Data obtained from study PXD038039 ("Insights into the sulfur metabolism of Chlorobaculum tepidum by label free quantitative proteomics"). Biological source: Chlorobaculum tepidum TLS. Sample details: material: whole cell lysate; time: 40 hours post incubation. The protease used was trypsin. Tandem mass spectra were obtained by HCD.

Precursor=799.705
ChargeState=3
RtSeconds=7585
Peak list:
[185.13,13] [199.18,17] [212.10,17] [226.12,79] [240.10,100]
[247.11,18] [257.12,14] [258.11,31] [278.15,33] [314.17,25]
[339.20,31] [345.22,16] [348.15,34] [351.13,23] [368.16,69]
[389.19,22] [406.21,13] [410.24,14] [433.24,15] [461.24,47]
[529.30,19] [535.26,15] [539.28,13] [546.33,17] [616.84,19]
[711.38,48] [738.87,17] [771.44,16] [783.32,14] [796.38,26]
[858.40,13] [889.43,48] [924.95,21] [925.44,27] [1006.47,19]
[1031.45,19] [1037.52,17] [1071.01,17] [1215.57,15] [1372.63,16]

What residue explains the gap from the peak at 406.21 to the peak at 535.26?
Gap 129.05: glutamate (E), residue mass 129.04.

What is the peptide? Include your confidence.
EQQYAWDEDERLSIVEQMK (0.99)

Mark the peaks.
278.15 → y2
406.21 → y3
535.26 → y4
616.84 → y10^2
738.87 → y12^2
796.38 → y13^2
889.43 → y14^2
924.95 → y15^2
1006.47 → y16^2
258.11 → b2
389.19 → y3-NH3
240.10 → b2-H2O
368.16 → b3-H2O
257.12 → int QQ
925.44 → y15^2 M+1

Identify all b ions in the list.
b2.

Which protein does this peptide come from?
DNA gyrase subunit B (gyrB, Q8KAA3), residues 550 to 568.